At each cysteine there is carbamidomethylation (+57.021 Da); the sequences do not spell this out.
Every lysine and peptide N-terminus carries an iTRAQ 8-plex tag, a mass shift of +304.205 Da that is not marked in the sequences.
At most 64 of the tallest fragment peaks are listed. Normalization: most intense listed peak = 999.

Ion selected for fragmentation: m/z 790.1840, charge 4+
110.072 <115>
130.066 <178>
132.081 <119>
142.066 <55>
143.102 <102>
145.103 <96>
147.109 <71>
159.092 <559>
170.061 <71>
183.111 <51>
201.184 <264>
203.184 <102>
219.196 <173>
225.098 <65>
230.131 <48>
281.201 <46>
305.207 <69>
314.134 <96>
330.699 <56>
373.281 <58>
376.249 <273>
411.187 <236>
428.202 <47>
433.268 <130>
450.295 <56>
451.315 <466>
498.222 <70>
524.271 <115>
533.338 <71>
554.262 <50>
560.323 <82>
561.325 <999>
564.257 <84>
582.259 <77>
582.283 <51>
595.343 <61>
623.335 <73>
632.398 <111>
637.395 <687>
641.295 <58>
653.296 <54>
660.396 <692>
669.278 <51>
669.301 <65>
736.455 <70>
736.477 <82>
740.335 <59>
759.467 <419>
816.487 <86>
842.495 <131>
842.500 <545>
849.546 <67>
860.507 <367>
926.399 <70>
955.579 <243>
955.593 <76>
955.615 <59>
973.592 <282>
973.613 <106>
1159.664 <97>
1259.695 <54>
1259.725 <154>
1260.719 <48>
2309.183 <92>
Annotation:
| m/z | ion |
|---|---|
| 451.315 | y1 |
| 637.395 | y2 |
| 736.477 | y3 |
| 849.546 | y4 |
| 1259.725 | y8 |
| 376.249 | b1 |
| 433.268 | b2 |
| 561.325 | b3 |
| 660.396 | b4 |
| 759.467 | b5 |
| 860.507 | b6 |
| 973.592 | b7 |
| 1159.664 | b8 |
| 2309.183 | b21 |
| 842.500 | b6-H2O |
| 955.593 | b7-H2O |
| 533.338 | a3 |
| 632.398 | a4 |
| 225.098 | int(HS) |
| 314.134 | int(PTD) |
| 411.187 | int(PPTD) |
| 524.271 | int(PPTDL) |
| 623.335 | int(PPTDLV) |
| 110.072 | immonium H |
| 159.092 | immonium W |
| 1260.719 | y8+i |
Peptide call: AGQVVTIWASGAGATHSPPTDLVWK
Probability correct: 99%
Next best: none close
Theoretical neutral mass: 3156.7181 Da; Mass error: -3.6 ppm; Explained intensity: 68%; Bond coverage: 13 of 24; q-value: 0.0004; Protein match: Prelamin-A/C (Lmna, P48678); Protein positions: 491-515; Stretches of unproven order: A9-S17, P18-D21

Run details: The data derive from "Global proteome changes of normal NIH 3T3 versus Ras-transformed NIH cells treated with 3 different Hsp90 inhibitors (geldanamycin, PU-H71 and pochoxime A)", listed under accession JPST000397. Species sampled: Mus musculus. The digest was prepared with trypsin. Acquisition instrument: TripleTOF 5600.